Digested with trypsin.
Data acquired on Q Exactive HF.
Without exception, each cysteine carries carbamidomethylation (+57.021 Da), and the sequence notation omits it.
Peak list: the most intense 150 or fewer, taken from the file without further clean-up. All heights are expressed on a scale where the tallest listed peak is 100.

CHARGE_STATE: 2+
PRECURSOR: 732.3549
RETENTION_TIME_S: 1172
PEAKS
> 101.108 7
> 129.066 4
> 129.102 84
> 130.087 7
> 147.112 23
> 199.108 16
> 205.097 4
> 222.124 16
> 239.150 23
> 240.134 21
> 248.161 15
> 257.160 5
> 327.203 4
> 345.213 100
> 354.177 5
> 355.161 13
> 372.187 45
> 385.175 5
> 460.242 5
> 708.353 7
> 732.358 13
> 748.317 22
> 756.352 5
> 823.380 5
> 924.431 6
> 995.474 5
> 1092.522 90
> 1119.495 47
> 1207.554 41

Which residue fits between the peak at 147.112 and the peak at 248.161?
gap=101.049; residue=threonine (T); residue mass=101.048

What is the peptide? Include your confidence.
KQDPATDTFDPTK
Assignment confidence: 99%

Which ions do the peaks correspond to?
m/z 101.108: a1+
m/z 129.102: y1-H2O+
m/z 130.087: y1-NH3+
m/z 147.112: y1+
m/z 199.108: int PT
m/z 239.150: b2-H2O+
m/z 240.134: b2-NH3+
m/z 248.161: y2+
m/z 257.160: b2+
m/z 327.203: y3-H2O+
m/z 345.213: y3+
m/z 354.177: b3-H2O+
m/z 355.161: b3-NH3+
m/z 372.187: b3+
m/z 460.242: y4+
m/z 708.353: y6+
m/z 732.358: parent++
m/z 756.352: b7+
m/z 823.380: y7+
m/z 924.431: y8+
m/z 995.474: y9+
m/z 1092.522: y10+
m/z 1119.495: b10+
m/z 1207.554: y11+

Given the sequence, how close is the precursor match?
m/z calculated: 732.3543. Resulting error: +0.9 ppm.